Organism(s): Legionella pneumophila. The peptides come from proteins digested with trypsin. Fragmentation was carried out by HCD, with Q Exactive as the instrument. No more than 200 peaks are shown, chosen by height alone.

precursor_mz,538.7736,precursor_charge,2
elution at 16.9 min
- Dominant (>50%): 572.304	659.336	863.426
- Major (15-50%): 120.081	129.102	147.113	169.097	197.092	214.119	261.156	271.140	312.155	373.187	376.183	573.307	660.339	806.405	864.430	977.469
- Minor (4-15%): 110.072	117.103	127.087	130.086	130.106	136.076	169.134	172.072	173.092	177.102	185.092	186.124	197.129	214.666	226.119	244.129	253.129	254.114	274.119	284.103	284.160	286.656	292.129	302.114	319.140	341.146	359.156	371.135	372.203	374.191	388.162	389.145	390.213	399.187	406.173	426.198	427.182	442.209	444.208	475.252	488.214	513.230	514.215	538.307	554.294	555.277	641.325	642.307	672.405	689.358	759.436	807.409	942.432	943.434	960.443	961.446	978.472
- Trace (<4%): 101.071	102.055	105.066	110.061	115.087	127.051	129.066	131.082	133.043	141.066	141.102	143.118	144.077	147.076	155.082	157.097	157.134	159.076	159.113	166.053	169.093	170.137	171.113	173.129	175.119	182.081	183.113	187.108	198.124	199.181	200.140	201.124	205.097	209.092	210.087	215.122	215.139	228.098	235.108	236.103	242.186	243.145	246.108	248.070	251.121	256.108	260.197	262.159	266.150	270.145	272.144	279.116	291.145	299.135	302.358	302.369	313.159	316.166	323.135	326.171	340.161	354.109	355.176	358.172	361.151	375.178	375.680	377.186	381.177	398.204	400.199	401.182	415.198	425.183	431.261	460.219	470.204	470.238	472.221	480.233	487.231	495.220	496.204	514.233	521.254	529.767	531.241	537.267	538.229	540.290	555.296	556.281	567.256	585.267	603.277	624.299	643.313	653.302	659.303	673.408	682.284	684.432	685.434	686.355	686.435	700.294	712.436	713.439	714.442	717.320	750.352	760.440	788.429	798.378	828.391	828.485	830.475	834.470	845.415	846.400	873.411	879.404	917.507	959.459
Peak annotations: 120.081 = imm. F | 129.102 = y1-H2O | 130.086 = y1-NH3 | 130.106 = y1-H2O isotope | 144.077 = int(NG-CO) | 147.113 = y1 | 157.097 = int(SP-CO) | 169.134 = int(PV-CO) | 170.137 = int(PV-CO) isotope | 172.072 = int(NG) | 177.102 = int(GF-CO) | 185.092 = int(SP) | 186.124 = a2 | 197.092 = b2-NH3 | 197.129 = int(PV) | 205.097 = int(GF) | 214.119 = b2 | 215.122 = b2 isotope | 235.108 = int(FS) | 243.145 = a3 | 244.129 = y2-NH3 | 253.129 = b3-H2O | 254.114 = b3-NH3 | 261.156 = y2 | 262.159 = y2 isotope | 266.150 = int(SPV-H2O) | 271.140 = b3 | 272.144 = b3 isotope | 274.119 = int(GFS-H2O) | 284.160 = int(SPV) | 286.656 = y5²⁺ | 292.129 = int(GFS) | 312.155 = int(PVD) | 313.159 = int(PVD) isotope | 319.140 = int(NGF) | 358.172 = y3-H2O | 359.156 = y3-NH3 | 376.183 = y3 | 377.186 = y3 isotope | 399.187 = int(SPVD) | 400.199 = b4-H2O | 401.182 = b4-NH3 | 406.173 = int(NGFS) | 426.198 = int(PVDN) | 475.252 = y4 | 480.233 = y9-H2O²⁺ | 487.231 = b5-H2O | 488.214 = b5-NH3 | 529.767 = p-H2O²⁺ | 554.294 = y5-H2O | 555.277 = y5-NH3 | 555.296 = y5-H2O isotope | 556.281 = y5-NH3 isotope | 572.304 = y5 | 573.307 = y5 isotope | 585.267 = b6-NH3 | 641.325 = y6-H2O | 642.307 = y6-NH3 | 643.313 = y6-NH3 isotope | 659.336 = y6 | 660.339 = y6 isotope | 798.378 = b8-H2O | 806.405 = y7 | 807.409 = y7 isotope | 845.415 = y8-H2O | 846.400 = y8-NH3 | 863.426 = y8 | 864.430 = y8 isotope | 959.459 = y9-H2O | 960.443 = y9-NH3 | 961.446 = y9-NH3 isotope | 977.469 = y9 | 978.472 = y9 isotope
Match: VNGFSPVDNK - 99%
PTMs: none
Chemical formula: C47H73N13O16
Matched intensity: 67%
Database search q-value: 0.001